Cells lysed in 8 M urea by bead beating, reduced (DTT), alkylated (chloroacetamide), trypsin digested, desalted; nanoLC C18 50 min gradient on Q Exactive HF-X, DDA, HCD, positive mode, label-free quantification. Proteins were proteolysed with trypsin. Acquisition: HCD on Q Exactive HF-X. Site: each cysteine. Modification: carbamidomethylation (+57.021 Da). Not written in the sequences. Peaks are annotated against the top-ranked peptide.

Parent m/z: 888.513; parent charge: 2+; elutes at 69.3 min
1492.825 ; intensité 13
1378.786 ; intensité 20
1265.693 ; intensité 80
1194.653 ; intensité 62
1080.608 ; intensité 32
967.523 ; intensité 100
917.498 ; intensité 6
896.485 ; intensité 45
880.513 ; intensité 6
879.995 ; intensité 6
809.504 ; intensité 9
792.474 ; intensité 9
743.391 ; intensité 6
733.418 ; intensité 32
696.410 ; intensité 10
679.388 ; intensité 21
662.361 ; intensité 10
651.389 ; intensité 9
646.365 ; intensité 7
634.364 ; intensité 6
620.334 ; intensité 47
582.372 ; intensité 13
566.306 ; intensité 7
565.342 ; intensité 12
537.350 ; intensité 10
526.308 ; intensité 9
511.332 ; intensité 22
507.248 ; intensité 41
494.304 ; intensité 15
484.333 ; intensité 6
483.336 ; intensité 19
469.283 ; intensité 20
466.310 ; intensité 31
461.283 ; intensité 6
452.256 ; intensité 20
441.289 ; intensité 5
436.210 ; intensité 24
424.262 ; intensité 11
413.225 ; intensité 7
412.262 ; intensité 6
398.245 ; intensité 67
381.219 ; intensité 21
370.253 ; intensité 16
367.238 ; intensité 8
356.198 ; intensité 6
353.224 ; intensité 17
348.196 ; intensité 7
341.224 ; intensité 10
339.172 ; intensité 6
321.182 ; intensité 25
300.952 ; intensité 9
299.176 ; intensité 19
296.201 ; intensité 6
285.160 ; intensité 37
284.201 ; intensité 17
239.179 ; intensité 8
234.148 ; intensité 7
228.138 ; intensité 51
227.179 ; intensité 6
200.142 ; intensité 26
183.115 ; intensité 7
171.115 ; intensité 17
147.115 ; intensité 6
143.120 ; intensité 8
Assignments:
- y1, 147.12
- y2, 234.15
- y3, 321.18
- y4, 436.21
- y5, 507.25
- y6, 620.33
- y7, 733.42
- y8, 896.49
- y9, 967.52
- y10, 1080.61
- y11, 1194.65
- y12, 1265.69
- y13, 1378.79
- y14, 1492.83
- b2, 171.12
- b3, 284.20
- b4, 398.25
- b5, 511.33
- b6, 582.37
- b7, 696.41
- b8, 809.50
- b4-NH3, 381.22
- b5-NH3, 494.30
- b6-NH3, 565.34
- b7-NH3, 679.39
- b8-NH3, 792.47
- a2, 143.12
- a4, 370.25
- a5, 483.34
- p-NH3^2, 880.00
- int IN-CO, 200.14
- int IL, 227.18
- int IN, 228.14
- int GIN, 285.16
- int NLA, 299.18
- int INL, 341.22
- int IAY, 348.20
- int INLA, 412.26
- int IAYI, 461.28
Sequence: LGINLANIAYILADSSK (very strong)
Chemical formula: C80H134N20O25
Calculated monoisotopic mass: 1774.9829 Da
Share of listed intensity explained: 80%
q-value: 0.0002
Order not shown by the fragments: L1-G2